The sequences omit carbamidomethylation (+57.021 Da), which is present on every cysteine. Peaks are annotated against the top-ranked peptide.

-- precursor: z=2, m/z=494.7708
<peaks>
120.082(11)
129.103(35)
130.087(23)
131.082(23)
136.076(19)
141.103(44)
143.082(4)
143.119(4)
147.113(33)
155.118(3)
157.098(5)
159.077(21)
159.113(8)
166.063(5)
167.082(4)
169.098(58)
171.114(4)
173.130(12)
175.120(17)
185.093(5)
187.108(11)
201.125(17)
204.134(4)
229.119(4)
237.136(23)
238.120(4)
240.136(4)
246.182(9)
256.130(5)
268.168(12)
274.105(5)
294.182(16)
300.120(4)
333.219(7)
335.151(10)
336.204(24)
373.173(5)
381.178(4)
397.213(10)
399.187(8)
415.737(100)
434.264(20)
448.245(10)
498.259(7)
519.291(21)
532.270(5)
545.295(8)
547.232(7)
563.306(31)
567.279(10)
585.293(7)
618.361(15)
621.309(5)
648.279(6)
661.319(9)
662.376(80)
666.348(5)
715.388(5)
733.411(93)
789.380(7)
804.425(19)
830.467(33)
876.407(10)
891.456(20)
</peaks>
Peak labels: [(147.113, "y1"), (246.182, "y2"), (333.219, "y3"), (434.264, "y4"), (563.306, "y5"), (662.376, "y6"), (733.411, "y7"), (830.467, "y8"), (415.737, "y8++"), (159.077, "b2"), (256.130, "b3"), (129.103, "y1-H2O"), (130.087, "y1-NH3"), (545.295, "y5-H2O"), (238.120, "b3-H2O"), (131.082, "a2"), (141.103, "internal-PA-CO"), (143.119, "internal-AV-CO"), (157.098, "internal-SP-CO"), (159.113, "internal-SV-CO"), (167.082, "internal-SP-H2O"), (169.098, "internal-PA"), (171.114, "internal-AV"), (185.093, "internal-SP"), (187.108, "internal-SV"), (201.125, "internal-VE-CO"), (229.119, "internal-VE"), (268.168, "internal-PAV"), (397.213, "internal-PAVE"), (498.259, "internal-PAVET"), (585.293, "internal-PAVETS")]
Peptide candidates: {"ASPAVETSVK": 0.99}
Monoisotopic mass: 987.5237 Da
Error: +3.4 ppm
Explained intensity: 69%

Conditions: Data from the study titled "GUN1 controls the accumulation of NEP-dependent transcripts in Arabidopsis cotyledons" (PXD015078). Sample source (organism): Arabidopsis thaliana. Conditions of this sample: strain: Col-0; genotype: wild type; material: seedlings (cotyledons); treatment: none (no lincomycin); time: 6 days after sowing; extract: soluble protein fraction. Peptides were generated by digestion with trypsin. Instrument of acquisition: Q Exactive.